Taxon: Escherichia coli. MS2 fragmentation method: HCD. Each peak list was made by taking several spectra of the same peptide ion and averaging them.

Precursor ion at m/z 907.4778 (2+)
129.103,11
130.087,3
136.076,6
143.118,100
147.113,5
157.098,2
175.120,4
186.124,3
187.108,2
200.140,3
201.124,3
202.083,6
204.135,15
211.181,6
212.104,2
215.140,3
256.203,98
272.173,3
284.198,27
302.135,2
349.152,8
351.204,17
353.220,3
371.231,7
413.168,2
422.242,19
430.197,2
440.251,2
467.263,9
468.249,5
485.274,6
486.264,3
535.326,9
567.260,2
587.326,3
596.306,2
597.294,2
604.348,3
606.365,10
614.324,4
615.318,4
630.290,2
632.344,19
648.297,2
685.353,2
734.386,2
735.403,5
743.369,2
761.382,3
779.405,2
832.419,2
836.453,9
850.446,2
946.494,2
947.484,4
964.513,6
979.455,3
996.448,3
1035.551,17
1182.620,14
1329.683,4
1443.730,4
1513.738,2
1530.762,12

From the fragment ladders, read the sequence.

At charge 2+, a precursor m/z of 907.4778 gives a neutral mass of 1812.941 Da.

The y ladder begins at 19.018 (water plus a proton) and is read from the C-terminus:
y1 147.113: +128.095 = K
y2 204.135: +57.022 = G
y3 351.204: +147.069 = F
y4 422.242: +71.038 = A
y5 535.326: +113.084 = L/I
y6 606.365: +71.039 = A
y7 735.403: +129.038 = E
y8 836.453: +101.050 = T
y9 964.513: +128.060 = Q
y10 1035.551: +71.038 = A
y11 1182.620: +147.069 = F
y12 1329.683: +147.063 = F
y13 1443.730: +114.047 = N
y14 1530.762: +87.032 = S
Delta mass, final y ion to intact peptide (MH+): 283.19 = a gap (residues unknown)

Reading from the N-terminal end, the b series starts at a proton (1.007):
b(n) 284.198: +283.191 = a gap (residues unknown)
b(n) 371.231: +87.033 = S
b(n) 485.274: +114.043 = N
b(n) 632.344: +147.070 = F
b(n) 779.405: +147.061 = F
b(n) 850.446: +71.041 = A

So far the sequence reads [283.191]SNFFAQTEALAFGK, with masses in place of the unread parts. L is written for L/I.

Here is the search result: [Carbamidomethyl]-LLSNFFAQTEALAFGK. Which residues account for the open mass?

[Carbamidomethyl]-LL accounts for the 283.191 gap (calc. 283.190).
Peptide mass: 1812.941 Da (calculated).

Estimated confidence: confident, 99%
Fragment ions: 129.103 = y1-H2O | 130.087 = y1-NH3 | 143.118 = a1 | 147.113 = y1 | 186.124 = y2-H2O | 187.108 = y2-NH3 | 201.124 = internal-LS | 202.083 = internal-SN | 204.135 = y2 | 256.203 = a2 | 284.198 = b2 | 302.135 = internal-TEA | 349.152 = internal-SNF | 351.204 = y3 | 353.220 = b3-H2O | 371.231 = b3 | 422.242 = y4 | 430.197 = internal-AQTE | 467.263 = b4-H2O | 468.249 = b4-NH3 | 485.274 = b4 | 535.326 = y5 | 604.348 = a5 | 606.365 = y6 | 615.318 = b5-NH3 | 632.344 = b5 | 735.403 = y7 | 779.405 = b6 | 836.453 = y8 | 850.446 = b7 | 946.494 = y9-H2O | 947.484 = y9-NH3 | 964.513 = y9 | 1035.551 = y10 | 1182.620 = y11 | 1329.683 = y12 | 1443.730 = y13 | 1513.738 = y14-NH3 | 1530.762 = y14